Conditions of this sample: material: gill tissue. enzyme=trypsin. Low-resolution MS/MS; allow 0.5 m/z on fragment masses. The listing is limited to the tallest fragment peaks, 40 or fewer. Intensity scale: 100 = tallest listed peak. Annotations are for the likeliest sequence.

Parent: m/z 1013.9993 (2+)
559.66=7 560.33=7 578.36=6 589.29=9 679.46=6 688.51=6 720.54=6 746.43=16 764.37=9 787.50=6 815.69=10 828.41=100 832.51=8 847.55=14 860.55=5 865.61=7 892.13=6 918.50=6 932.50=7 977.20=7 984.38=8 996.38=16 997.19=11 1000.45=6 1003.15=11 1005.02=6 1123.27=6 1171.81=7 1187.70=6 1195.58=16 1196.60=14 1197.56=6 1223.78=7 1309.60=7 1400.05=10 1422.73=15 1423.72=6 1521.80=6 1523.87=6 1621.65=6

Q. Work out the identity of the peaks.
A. 589.29 y5, 688.51 y6 +V, 787.50 y7 +V, 918.50 y8 +M, 1195.58 y10 +YN, 1422.73 y12 +NI, 1521.80 y13 +V, 932.50 y16 2+ +NEV, 832.51 b7, 1005.02 precursor-H2O 2+, 1196.60 y10 iso1, 1423.72 y12 iso1

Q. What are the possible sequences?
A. YNEVVNIYNMVVDLADR
Match probability: 99%
Not ruled out: n/a

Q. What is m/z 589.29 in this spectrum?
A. The peak at m/z 589.29 comes from y5, that is, the last 5 residues (DLADR), charge 1+.

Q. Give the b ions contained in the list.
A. b7.

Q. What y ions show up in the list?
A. y5, y6, y7, y8, y10, y12, y13 and y16.